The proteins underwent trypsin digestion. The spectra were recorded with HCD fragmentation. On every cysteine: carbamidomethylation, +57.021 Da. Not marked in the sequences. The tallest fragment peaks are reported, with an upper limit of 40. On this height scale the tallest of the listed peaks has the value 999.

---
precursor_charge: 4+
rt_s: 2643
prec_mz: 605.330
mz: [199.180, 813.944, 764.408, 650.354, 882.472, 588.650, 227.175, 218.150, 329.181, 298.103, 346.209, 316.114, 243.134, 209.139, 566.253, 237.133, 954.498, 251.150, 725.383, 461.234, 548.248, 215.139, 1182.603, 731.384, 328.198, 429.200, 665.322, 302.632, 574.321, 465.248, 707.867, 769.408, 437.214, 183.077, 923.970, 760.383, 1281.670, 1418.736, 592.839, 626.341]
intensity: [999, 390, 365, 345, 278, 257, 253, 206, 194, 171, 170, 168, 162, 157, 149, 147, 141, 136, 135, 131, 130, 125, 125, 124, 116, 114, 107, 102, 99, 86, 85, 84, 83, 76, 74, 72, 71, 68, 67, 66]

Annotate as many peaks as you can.
* 218.150 = y2 +AK
* 346.209 = y3 +Q
* 461.234 = y4 +D
* 574.321 = y5 +L
* 592.839 = y10++
* 650.354 = y11++ +D
* 707.867 = y12++ +D
* 764.408 = y13++ +L
* 813.944 = y14++ +V
* 882.472 = y15++ +H
* 588.650 = y15+++
* 626.341 = y16+++ +I
* 731.384 = y19+++ +EAD
* 227.175 = b2 +LL
* 328.198 = y3-H2O
* 329.181 = y3-NH3
* 199.180 = a2
* 209.139 = int(HV-CO)
* 215.139 = int(LE-CO)
* 237.133 = int(HV)
* 243.134 = int(LE)
* 251.150 = int(IH)
* 298.103 = int(EAD-H2O)
* 316.114 = int(EAD)
* 429.200 = int(LEAD)
* 437.214 = int(ADIH)
* 465.248 = int(DIHV)

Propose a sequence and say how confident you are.
LLEADIHVLDDRLNQVLDQAK (0.99)

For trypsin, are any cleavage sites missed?
Yes, 1; the enzyme did not cut after R12.

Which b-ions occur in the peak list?
b2.

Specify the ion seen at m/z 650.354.
What appears at m/z 650.354 is y11++, namely the last 11 residues (DRLNQVLDQAK), charge 2+.